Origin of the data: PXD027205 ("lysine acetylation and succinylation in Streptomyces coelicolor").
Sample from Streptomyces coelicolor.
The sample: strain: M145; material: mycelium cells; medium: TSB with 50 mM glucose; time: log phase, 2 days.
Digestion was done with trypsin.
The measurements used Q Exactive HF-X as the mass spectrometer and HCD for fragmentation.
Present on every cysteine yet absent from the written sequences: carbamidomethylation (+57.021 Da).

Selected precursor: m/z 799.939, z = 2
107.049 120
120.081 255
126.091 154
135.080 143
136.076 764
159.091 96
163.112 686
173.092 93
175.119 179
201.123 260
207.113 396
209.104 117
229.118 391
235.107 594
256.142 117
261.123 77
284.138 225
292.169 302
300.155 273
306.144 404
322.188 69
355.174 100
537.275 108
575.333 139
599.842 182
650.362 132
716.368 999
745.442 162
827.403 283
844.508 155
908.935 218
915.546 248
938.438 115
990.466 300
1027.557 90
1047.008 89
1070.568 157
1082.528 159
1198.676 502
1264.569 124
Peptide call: DLATPWAVK(ac)GLVMR
Confidence: 0.99
Mods: acetylation on K9
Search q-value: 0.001
Neutral mass: 1597.863 Da
Assigned peaks:
  126.09 K(ac)-NH3 immonium
  159.09 W immonium
  175.12 y1+
  201.12 a2+
  229.12 b2+
  300.16 b3+
  355.17 PWA internal
  575.33 y5+
  599.84 y10++
  650.36 y11++
  745.44 y6+
  844.51 y7+
  915.55 y8+
  1198.68 y10+